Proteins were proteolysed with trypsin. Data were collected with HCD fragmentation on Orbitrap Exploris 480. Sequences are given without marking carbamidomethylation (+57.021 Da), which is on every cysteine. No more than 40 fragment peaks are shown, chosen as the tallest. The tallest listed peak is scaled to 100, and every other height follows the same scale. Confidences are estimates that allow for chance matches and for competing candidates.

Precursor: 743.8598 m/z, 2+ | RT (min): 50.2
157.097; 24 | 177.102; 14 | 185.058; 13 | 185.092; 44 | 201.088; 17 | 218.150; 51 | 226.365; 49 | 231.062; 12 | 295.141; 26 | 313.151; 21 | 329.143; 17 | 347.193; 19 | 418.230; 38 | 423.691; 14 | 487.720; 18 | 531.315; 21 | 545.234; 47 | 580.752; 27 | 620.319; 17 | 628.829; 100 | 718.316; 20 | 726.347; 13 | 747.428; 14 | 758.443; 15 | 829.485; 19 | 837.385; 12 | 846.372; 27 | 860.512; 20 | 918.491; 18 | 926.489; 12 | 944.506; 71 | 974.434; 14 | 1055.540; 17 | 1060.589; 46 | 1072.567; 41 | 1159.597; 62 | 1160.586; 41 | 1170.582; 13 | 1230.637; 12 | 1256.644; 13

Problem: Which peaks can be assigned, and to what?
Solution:
218.150: y2 +AK
347.193: y3 +E
418.230: y4 +A
531.315: y5 +L
758.443: y7 +NL
829.485: y8 +A
944.506: y9 +S(fo)
1072.567: y10 +Q
1159.597: y11 +S
1256.644: y12 +P
628.829: y12²⁺
231.062: b2 +DD
926.489: y9-H2O
1055.540: y10-NH3
620.319: y12-NH3²⁺
157.097: int(PS-CO)
185.092: int(PS)
201.088: int(AE)
295.141: int(PSQ-H2O)
313.151: int(PSQ)

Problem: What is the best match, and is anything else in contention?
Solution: DDPSQS(fo)ANLLAEAK
Probability: 90%

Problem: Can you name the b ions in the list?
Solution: b2.

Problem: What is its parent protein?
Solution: Immunoglobulin G-binding protein A (spa, P38507, Staphylococcus aureus), residues 189 to 202.